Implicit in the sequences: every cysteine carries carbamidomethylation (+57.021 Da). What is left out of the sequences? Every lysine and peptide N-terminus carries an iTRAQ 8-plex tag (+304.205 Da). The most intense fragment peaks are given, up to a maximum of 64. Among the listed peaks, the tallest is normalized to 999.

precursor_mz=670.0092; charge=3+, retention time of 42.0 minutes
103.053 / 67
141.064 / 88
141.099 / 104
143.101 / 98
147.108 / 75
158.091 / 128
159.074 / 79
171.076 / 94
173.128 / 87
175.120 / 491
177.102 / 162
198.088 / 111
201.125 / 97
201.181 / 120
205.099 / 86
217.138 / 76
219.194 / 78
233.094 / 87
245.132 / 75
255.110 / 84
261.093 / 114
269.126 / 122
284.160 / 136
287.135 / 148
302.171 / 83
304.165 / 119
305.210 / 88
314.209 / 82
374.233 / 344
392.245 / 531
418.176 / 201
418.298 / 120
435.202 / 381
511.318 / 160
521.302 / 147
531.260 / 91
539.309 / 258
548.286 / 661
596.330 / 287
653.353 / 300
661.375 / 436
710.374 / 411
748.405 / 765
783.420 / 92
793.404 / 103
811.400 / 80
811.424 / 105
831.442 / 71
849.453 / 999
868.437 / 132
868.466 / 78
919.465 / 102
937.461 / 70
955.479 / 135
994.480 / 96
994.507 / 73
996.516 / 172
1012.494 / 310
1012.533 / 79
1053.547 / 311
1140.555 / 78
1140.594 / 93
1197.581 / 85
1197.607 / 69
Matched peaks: 158.091 (y(1)-NH3) | 173.128 (SL-CO internal) | 175.120 (y(1)) | 177.102 (FG-CO internal) | 201.125 (SL internal) | 205.099 (FG internal) | 217.138 (LM-CO internal) | 245.132 (LM internal) | 284.160 (TSL-H2O internal) | 287.135 (y(2)-NH3) | 302.171 (TSL internal) | 304.165 (y(2)) | 305.210 (tag ion) | 314.209 (SLL internal) | 392.245 (b(1)) | 418.176 (y(3)-NH3) | 435.202 (y(3)) | 511.318 (a(2)) | 521.302 (b(2)-H2O) | 531.260 (y(4)-NH3) | 539.309 (b(2)) | 548.286 (y(4)) | 596.330 (b(3)) | 653.353 (b(4)) | 661.375 (y(5)) | 710.374 (b(5)) | 748.405 (y(6)) | 793.404 (b(6)-H2O) | 811.424 (b(6)) | 831.442 (y(7)-H2O) | 849.453 (y(7)) | 868.437 (b(7)) | 937.461 (b(8)-H2O) | 955.479 (b(8)) | 994.480 (b(9)-H2O) | 996.516 (y(8)) | 1012.494 (b(9)) | 1053.547 (y(9)) | 1140.555 (y(10)) | 1197.581 (y(11))
Possible identities:
1. SFGGGTGSGFTSLLMER (99%)
Theoretical neutral mass: 2007.0038 Da
Neutral mass: 2007.006 Da
Residues the ladder does not order: none

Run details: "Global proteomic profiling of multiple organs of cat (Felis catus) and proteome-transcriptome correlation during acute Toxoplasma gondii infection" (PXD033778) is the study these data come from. The sample was taken from Felis catus. Sample details: time: 7 days post-infection. The digesting enzyme was trypsin. The experiment used TripleTOF 5600 as its mass spectrometer.